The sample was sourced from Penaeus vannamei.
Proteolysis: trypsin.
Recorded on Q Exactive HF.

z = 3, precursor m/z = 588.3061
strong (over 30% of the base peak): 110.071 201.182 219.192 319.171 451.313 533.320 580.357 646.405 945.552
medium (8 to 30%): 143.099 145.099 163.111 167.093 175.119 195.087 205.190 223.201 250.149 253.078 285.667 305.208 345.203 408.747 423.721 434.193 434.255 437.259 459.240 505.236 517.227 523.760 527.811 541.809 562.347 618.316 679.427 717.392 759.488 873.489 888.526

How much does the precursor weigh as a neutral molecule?
1761.896 Da, i.e. (m/z − 1.00728) × 3.

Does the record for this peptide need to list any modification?
Yes, report an iTRAQ 8-plex tag on the N-terminus and deamidation on N11.

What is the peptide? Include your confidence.
(itraq8)-HGAFEAEVLAN(deam)SGR - 95%

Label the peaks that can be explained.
{"110.07": "immonium H", "319.17": "y3", "505.24": "y5", "459.24": "b6²⁺", "285.67": "b3²⁺", "423.72": "b5²⁺", "523.76": "b7²⁺", "618.32": "y6", "305.21": "whole tag", "175.12": "y1", "250.15": "b2²⁺", "434.19": "y4", "717.39": "b4"}

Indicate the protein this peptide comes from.
Putative spectrin beta chain, non-erythrocytic 2 isoform X1 (C7M84_022168, A0A423U7J3), residues 2668 to 2681 (not unique: other genes encoding it, 1).

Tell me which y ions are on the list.
y1, y3, y4, y5 and y6.

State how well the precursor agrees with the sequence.
The m/z should be 588.3057 in theory, so the error is +0.7 ppm.

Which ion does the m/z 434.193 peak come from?
mz=434.193; ion=y4; description=the last 4 residues (NSGR), charge 1+